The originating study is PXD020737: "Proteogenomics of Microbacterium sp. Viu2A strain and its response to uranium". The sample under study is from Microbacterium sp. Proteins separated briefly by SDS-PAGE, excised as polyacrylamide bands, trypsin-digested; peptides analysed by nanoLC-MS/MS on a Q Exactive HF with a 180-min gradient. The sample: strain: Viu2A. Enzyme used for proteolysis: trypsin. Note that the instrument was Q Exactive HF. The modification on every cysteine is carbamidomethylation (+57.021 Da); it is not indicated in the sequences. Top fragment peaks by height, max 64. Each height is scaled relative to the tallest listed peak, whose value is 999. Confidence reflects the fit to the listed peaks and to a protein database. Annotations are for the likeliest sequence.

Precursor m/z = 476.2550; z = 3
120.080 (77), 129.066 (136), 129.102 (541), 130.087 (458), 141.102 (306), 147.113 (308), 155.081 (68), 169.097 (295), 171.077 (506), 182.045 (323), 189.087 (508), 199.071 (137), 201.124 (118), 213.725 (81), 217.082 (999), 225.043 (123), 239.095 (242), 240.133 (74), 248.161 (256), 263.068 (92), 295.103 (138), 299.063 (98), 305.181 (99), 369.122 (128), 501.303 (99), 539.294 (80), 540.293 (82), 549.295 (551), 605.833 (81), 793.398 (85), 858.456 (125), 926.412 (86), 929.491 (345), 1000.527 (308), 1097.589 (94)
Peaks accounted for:
m/z 147.113: y1
m/z 248.161: y2
m/z 305.181: y3
m/z 539.294: y5
m/z 858.456: y7
m/z 929.491: y8
m/z 1000.527: y9
m/z 1097.589: y10
m/z 549.295: y10^2
m/z 605.833: y11^2
m/z 217.082: b2
m/z 129.102: y1-H2O
m/z 130.087: y1-NH3
m/z 540.293: y10-H2O^2
m/z 199.071: b2-H2O
m/z 189.087: a2
m/z 141.102: int PA-CO
m/z 169.097: int PA
m/z 240.133: int PAA
ID: TDLPAAYRPHGTK [99%]
Formula: C63H99N19O19 | Calculated mass: 1425.7365 Da | Precursor mass error: +4.7 ppm | Bonds covered: 9 of 12 | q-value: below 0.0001 | Stretches of unproven order: T1-D2, Y7-R8, P9-H10